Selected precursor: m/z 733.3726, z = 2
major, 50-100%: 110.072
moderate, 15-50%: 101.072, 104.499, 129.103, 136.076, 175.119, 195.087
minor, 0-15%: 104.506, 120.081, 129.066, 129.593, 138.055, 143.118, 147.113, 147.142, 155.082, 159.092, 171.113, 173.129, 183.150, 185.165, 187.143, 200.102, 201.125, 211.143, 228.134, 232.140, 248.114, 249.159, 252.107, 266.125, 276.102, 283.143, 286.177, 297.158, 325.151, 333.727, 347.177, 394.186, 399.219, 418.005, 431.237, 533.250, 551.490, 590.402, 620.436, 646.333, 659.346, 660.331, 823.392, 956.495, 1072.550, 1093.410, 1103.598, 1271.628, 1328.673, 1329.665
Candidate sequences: {"HGAQWQVLDAQGR": "fairly confident, 90%"}
Molecular formula: C63H96N22O19
Precursor mass error: +5.8 ppm
Bond coverage: 8 of 12
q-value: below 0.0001
From protein: tRNA 5-methylaminomethyl-2-thiouridine biosynthesis bifunctional protein MnmC (mnmC, Q7WFU7)
Neutral mass: 1464.731 Da
Order not shown by the fragments: W5-V7, L8-D9, A10-Q11
Ion assignments: y(1) = 175.119 | y(2) = 232.140 | y(4) = 431.237 | y(6) = 659.346 | y(9) = 1072.550 | y(12) = 1328.673 | b(2) = 195.087 | b(3) = 266.125 | b(4) = 394.186 | b(3)-H2O = 248.114 | GA internal = 129.066 | AQ internal = 200.102 | QV internal = 228.134 | immonium Q = 101.072 | immonium H = 110.072 | immonium W = 159.092 | y(12) 13C = 1329.665

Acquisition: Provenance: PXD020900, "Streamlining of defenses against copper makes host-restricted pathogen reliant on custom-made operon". Sample origin: Bordetella bronchiseptica. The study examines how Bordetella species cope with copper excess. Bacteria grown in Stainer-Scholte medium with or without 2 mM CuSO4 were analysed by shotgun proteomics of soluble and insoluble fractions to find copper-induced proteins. The sample: material: cells; medium: Stainer-Scholte medium. Proteins were subjected to digestion with trypsin. These spectra were measured on Q Exactive.